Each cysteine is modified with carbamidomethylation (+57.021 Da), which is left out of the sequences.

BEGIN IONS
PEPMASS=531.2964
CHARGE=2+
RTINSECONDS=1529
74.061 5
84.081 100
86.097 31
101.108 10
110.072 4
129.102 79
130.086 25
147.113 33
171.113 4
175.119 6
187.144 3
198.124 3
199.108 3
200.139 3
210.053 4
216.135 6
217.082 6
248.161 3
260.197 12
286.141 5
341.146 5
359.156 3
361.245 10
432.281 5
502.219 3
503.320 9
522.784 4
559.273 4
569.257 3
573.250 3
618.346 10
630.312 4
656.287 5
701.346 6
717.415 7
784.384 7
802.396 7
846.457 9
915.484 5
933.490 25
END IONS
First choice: KSEVDAATIK
Confidence in the match: high
Mods: none
Chemical formula: C45H80N12O17
Theoretical neutral mass: 1060.5764 Da
Mass error: +1.7 ppm
Bonds covered: 9 of 9
Precursor neutral mass: 1060.578 Da
Order not shown by the fragments: none
Peak labels:
147.113: y1+
260.197: y2+
361.245: y3+
432.281: y4+
503.320: y5+
618.346: y6+
717.415: y7+
846.457: y8+
933.490: y9+
216.135: b2+
559.273: b5+
630.312: b6+
701.346: b7+
802.396: b8+
915.484: b9+
129.102: y1-H2O+
130.086: y1-NH3+
198.124: b2-H2O+
199.108: b2-NH3+
784.384: b8-H2O+
101.108: a1+
522.784: precursor-NH3++
217.082: SE internal
286.141: VDA internal
359.156: DAAT internal
74.061: Imm-T
84.081: Imm-K-NH3
86.097: Imm-L/I

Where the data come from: Species listed for the study: Caenorhabditis elegans and Homo sapiens. Digestion: trypsin. Fragmentation: HCD; instrument: Q Exactive HF.